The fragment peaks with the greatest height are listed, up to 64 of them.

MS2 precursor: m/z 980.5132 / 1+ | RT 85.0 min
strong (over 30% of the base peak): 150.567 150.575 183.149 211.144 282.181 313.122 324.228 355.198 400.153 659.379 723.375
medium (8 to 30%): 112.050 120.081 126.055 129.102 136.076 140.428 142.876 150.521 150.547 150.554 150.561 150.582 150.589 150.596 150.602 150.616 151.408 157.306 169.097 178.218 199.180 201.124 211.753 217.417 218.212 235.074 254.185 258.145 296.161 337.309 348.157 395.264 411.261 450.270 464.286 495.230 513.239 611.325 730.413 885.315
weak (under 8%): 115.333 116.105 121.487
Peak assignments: 313.12 y2 | 400.15 y3 | 513.24 y4 | 723.38 y6 | 258.15 b3 | 355.20 b4 | 495.23 y4-H2O | 659.38 y6-CH4SO | 730.41 y7-CH4SO | 450.27 b5-H2O | 282.18 int(API) | 324.23 int(PIL) | 348.16 int(LSM[Oxidation]) | 395.26 int(APIL) | 411.26 int(PILS) | 120.08 imm. F
Top candidate: SVAPILSM[Oxidation]F [0.99]
Mods: oxidation on M8; Elemental formula: C45H73N9O13S; Calculated monoisotopic mass: 979.5049 Da; Error: +1.1 ppm; Matched intensity: 37%; Species: Homo sapiens

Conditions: Source species: Homo sapiens. Recorded for this sample: extract: HLA-I bound peptides (immunoprecipitation). No protease was used to prepare these peptides. MS2 spectra: HCD, acquired on Orbitrap Fusion Lumos.